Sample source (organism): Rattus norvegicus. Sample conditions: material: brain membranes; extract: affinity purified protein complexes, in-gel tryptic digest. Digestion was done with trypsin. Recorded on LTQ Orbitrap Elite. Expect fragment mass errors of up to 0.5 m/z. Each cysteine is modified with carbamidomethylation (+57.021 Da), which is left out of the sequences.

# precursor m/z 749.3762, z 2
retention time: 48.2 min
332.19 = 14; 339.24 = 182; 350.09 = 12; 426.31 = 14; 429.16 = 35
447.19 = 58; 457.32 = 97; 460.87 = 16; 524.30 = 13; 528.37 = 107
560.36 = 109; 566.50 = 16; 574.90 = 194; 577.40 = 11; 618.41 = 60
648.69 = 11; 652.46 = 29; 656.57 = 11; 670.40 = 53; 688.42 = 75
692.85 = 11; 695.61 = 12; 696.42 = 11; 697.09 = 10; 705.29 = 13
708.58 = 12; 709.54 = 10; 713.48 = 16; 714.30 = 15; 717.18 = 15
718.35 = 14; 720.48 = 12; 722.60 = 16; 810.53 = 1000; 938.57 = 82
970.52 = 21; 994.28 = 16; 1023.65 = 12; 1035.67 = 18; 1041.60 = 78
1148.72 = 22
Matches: {"[Formyl]-SFSPLQPGQAPQGR": 0.85, "S[Formyl]FSPLQPGQAPQGR": 0.05}
The peaks do not settle the modification site.
Chemical formula: C65H100N20O21
Calculated monoisotopic mass: 1496.7372 Da
Precursor mass error: +0.4 ppm
Explained intensity: 79%
Bond coverage: 7 of 13
Residues the ladder does not order: S1-F2, P7-Q9, P11-R14
Fragment ions (first sequence): 429.16 -> b4-H2O; 447.19 -> b4; 457.32 -> y4; 528.37 -> y5; 560.36 -> b5; 574.90 -> y11^2; 618.41 -> y12^2; 670.40 -> b6-H2O; 688.42 -> b6; 810.53 -> y8; 938.57 -> y9; 970.52 -> b9; 1041.60 -> b10; 1148.72 -> y11